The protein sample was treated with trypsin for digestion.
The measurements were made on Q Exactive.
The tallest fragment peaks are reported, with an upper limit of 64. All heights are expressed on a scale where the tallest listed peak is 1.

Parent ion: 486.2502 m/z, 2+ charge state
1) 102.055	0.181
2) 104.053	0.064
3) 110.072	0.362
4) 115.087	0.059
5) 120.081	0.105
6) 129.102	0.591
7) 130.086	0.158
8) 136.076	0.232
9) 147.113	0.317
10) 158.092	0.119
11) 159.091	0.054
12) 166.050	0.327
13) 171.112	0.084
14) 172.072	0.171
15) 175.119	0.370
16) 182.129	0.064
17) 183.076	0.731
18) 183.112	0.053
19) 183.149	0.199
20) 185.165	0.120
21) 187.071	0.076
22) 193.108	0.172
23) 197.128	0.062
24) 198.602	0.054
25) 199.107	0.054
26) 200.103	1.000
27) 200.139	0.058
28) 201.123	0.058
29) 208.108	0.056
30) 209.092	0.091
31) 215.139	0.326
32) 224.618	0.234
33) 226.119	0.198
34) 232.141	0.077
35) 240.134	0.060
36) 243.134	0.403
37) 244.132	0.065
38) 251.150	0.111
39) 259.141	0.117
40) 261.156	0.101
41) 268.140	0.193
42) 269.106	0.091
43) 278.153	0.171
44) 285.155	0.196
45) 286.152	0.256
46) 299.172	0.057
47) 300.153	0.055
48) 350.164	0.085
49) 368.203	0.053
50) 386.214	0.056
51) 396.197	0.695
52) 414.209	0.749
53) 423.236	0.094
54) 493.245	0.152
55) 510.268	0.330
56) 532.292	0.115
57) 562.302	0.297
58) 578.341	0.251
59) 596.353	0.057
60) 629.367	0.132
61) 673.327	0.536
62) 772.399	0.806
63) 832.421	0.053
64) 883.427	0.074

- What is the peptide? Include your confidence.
  AQVYSFTR
Est. probability: 99%
Competing matches: -

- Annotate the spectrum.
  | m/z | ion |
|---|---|
| 175.119 | y1 |
| 423.236 | y3 |
| 510.268 | y4 |
| 673.327 | y5 |
| 772.399 | y6 |
| 200.103 | b2 |
| 299.172 | b3 |
| 158.092 | y1-NH3 |
| 259.141 | y2-NH3 |
| 493.245 | y4-NH3 |
| 883.427 | y7-NH3 |
| 183.076 | b2-NH3 |
| 120.081 | immonium F |
| 136.076 | immonium Y |

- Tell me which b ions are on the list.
  b2 and b3.

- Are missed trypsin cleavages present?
  No, none.

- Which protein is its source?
  ATP-dependent helicase/deoxyribonuclease subunit B (addB, A0A0B6APK4), residues 63 to 70.